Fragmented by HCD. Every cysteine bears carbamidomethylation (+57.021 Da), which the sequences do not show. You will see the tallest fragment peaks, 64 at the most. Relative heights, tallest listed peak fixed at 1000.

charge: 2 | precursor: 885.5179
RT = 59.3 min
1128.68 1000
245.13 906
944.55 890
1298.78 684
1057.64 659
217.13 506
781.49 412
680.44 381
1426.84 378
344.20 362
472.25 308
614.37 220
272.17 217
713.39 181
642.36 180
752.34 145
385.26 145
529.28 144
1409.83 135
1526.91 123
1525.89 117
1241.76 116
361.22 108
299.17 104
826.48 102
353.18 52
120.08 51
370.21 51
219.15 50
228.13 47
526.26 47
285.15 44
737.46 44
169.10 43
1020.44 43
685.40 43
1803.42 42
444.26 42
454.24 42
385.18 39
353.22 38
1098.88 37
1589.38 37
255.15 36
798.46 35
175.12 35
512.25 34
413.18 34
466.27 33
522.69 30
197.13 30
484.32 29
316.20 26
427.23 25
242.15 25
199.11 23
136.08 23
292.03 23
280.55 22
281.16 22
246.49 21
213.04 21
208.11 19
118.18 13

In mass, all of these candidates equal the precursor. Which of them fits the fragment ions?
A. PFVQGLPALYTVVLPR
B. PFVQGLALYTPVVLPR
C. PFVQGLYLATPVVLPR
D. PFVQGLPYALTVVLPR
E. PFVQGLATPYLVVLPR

Answer: B
Totals of matched b and y ions: 14 for A, 20 for B, 16 for C, 14 for D and 16 for E.

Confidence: confident
Marked peaks:
mz,ion
120.08,Imm-F
136.08,Imm-Y
175.12,y1
197.13,internal PV
199.11,internal TP
217.13,a2
228.13,internal VQ
242.15,internal GLA
245.13,b2
255.15,y2-NH3
272.17,y2
285.15,internal VQG
299.17,internal QGL
316.20,a3
344.20,b3
370.21,internal QGLA
385.26,y3
444.26,a4
454.24,b4-H2O
472.25,b4
484.32,y4
512.25,b5-NH3
529.28,b5
614.37,a6
642.36,b6
680.44,y6
713.39,b7
781.49,y7
826.48,b8
944.55,y8
1057.64,y9
1128.68,y10
1241.76,y11
1298.78,y12
1409.83,y13-NH3
1426.84,y13
1525.89,y14